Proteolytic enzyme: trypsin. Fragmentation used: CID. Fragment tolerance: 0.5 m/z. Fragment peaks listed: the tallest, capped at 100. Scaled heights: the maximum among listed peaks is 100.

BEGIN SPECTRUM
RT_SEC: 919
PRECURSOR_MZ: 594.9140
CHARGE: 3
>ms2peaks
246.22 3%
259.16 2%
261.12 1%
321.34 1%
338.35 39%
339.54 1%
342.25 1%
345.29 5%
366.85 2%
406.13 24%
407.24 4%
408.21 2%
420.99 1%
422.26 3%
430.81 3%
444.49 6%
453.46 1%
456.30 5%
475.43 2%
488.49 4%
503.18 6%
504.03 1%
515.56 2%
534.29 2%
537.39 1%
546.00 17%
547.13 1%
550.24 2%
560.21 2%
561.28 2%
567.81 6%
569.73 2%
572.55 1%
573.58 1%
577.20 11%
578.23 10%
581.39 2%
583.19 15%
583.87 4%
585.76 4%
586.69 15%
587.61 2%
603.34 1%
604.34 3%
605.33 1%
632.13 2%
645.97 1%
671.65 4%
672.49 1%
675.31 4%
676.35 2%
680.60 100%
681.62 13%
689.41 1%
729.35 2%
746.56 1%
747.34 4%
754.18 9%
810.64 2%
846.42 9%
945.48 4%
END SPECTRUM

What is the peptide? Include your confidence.
EM[Oxidation]M[Oxidation]PGDDDQKESNVR [confident, 99%]

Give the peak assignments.
338.35: b6-H2O(2+), 406.13: b3-H2O, 407.24: b3-H2O 13C, 430.81: y7(2+), 488.49: y8(2+), 546.00: y9(2+), 550.24: a5, 581.39: b10-H2O(2+), 604.34: y5, 605.33: y5 13C, 675.31: b6-H2O, 676.35: b6-H2O 13C, 680.60: y12(2+), 754.18: y13(2+)

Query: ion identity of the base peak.
For m/z 680.60, the assignment is y12(2+): the last 12 residues (PGDDDQKESNVR), charge 2+.